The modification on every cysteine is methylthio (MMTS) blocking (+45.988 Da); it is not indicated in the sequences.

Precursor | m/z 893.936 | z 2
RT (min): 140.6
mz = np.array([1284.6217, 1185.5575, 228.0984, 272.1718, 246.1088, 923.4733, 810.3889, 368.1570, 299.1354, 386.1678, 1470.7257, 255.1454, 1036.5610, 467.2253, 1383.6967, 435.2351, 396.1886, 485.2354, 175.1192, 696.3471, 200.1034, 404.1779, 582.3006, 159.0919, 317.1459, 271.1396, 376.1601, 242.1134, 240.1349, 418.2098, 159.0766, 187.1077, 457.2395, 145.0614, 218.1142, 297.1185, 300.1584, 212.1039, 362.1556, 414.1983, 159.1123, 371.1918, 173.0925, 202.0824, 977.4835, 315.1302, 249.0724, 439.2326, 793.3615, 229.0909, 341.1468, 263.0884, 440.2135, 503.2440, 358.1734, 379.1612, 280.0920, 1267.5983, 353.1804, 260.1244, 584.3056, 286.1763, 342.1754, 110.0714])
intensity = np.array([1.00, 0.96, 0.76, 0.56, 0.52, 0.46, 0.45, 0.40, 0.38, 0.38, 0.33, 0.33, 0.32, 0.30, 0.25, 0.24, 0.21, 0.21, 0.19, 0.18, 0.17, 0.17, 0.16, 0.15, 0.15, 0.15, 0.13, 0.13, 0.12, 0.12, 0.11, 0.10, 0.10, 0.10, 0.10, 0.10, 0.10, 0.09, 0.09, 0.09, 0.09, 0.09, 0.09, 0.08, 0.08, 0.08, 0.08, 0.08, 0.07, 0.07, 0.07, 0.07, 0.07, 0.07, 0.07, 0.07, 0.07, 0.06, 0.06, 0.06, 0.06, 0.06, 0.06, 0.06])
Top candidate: SGTASVVCLLNNFYPR - 0.99
Modified residues: only the fixed ones; Monoisotopic mass: 1785.8542 Da; Matched intensity: 77%; Bond coverage: 14 of 15; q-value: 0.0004
Peak labels: 145.0614 -> b2+ | 159.0766 -> int(GT) | 159.1123 -> int(SV-CO) | 173.0925 -> int(TA) | 175.1192 -> y1+ | 187.1077 -> int(SV) | 218.1142 -> a3+ | 228.0984 -> b3-H2O+ | 242.1134 -> int(TAS-H2O) | 246.1088 -> b3+ | 249.0724 -> int(VC) | 255.1454 -> y2-NH3+ | 260.1244 -> int(TAS) | 263.0884 -> int(CL) | 272.1718 -> y2+ | 286.1763 -> int(SVV) | 299.1354 -> b4-H2O+ | 317.1459 -> b4+ | 342.1754 -> int(LNN) | 362.1556 -> int(VCL) | 376.1601 -> int(NNF) | 386.1678 -> b5-H2O+ | 404.1779 -> b5+ | 418.2098 -> y3-NH3+ | 435.2351 -> y3+ | 485.2354 -> b6-H2O+ | 503.2440 -> b6+ | 582.3006 -> y4+ | 584.3056 -> b7-H2O+ | 696.3471 -> y5+ | 793.3615 -> y6-NH3+ | 810.3889 -> y6+ | 923.4733 -> y7+ | 977.4835 -> b10+ | 1036.5610 -> y8+ | 1185.5575 -> y9+ | 1267.5983 -> y10-NH3+ | 1284.6217 -> y10+ | 1383.6967 -> y11+ | 1470.7257 -> y12+

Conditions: The proteins had been digested by trypsin. The peptide ions were fragmented by HCD; the mass spectrometer was LTQ Orbitrap Velos.